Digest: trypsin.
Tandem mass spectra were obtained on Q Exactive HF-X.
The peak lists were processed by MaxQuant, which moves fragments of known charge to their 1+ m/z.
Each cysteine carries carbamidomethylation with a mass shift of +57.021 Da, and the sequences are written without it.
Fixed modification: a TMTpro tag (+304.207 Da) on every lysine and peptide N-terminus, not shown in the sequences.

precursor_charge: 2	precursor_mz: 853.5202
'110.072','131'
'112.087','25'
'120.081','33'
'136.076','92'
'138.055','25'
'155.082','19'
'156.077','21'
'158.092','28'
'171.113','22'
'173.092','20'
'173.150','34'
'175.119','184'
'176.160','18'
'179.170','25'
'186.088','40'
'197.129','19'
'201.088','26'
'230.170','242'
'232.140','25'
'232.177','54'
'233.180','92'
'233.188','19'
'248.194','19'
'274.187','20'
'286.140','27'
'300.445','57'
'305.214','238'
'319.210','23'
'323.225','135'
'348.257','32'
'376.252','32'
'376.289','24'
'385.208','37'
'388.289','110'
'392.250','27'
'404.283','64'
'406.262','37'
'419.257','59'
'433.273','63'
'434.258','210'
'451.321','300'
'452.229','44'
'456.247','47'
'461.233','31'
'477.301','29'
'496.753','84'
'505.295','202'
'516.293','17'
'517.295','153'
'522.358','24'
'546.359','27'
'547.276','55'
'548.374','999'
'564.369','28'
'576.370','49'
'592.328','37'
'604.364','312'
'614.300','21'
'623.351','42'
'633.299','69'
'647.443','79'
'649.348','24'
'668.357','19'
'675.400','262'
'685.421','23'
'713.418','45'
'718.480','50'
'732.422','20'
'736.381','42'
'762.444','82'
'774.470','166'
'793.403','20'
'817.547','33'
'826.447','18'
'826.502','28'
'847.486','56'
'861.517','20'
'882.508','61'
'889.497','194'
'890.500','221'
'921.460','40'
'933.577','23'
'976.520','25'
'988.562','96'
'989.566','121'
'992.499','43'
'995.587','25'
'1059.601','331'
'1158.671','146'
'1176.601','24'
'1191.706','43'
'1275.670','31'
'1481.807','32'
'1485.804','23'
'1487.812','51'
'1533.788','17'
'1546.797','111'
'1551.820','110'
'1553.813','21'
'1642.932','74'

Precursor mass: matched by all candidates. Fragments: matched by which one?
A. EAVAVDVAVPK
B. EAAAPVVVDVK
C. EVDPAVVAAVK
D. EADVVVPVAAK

It is A, EAVAVDVAVPK.

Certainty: 0.99
Peak identities: 171.113 (internal-AV) | 197.129 (internal-VP) | 286.140 (internal-AVD) | 305.214 (whole tag) | 385.208 (internal-VAVD) | 406.262 (a1) | 434.258 (b1) | 451.321 (y1) | 477.301 (a2) | 505.295 (b2) | 548.374 (y2) | 576.370 (a3) | 604.364 (b3) | 647.443 (y3) | 675.400 (b4) | 718.480 (y4) | 774.470 (b5) | 817.547 (y5) | 889.497 (b6) | 890.500 (b6 isotope) | 988.562 (b7) | 1059.601 (b8) | 1158.671 (b9)